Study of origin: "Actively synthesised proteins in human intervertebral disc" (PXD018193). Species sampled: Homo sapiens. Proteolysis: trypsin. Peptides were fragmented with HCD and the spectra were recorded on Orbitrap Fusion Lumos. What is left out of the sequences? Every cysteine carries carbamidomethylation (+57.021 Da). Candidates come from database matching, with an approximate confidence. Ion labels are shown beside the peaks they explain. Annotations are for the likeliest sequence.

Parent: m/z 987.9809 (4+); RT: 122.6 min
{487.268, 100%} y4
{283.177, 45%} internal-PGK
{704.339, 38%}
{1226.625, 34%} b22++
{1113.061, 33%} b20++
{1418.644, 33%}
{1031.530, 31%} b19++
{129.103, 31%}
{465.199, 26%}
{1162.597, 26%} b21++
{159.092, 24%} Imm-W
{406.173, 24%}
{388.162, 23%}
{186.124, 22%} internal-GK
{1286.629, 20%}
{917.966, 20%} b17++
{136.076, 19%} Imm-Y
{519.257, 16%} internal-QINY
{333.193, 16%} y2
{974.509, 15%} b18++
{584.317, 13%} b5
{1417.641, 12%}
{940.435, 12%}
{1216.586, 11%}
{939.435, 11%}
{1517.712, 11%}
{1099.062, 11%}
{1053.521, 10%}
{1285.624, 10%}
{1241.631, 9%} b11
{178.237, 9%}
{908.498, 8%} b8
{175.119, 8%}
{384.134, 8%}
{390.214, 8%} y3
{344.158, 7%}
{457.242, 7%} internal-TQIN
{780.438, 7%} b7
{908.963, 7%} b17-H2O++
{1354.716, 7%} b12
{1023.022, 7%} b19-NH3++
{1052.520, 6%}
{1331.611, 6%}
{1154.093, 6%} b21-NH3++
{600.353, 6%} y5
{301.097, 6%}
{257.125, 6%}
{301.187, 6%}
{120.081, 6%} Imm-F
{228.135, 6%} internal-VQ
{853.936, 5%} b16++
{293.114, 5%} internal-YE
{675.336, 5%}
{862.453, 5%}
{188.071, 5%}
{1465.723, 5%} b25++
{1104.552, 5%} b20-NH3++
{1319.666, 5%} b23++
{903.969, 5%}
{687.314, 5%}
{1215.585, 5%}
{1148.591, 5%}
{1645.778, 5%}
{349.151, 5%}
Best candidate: AVRQEPVQFGEIGGHTQINYVQWYECGTTIPGKW
Conf.: confident
Modifications: only the fixed ones | Theoretical neutral mass: 3947.9053 Da | Precursor mass error: -2.7 ppm | Intensity explained: 57% | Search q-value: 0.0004 | Neutral mass: 3947.894 Da | Order not fixed by the main ion series: A1-E5, P6-V7, F9-E11, G13-T16, Y24-E25, C26-T29, K33-W34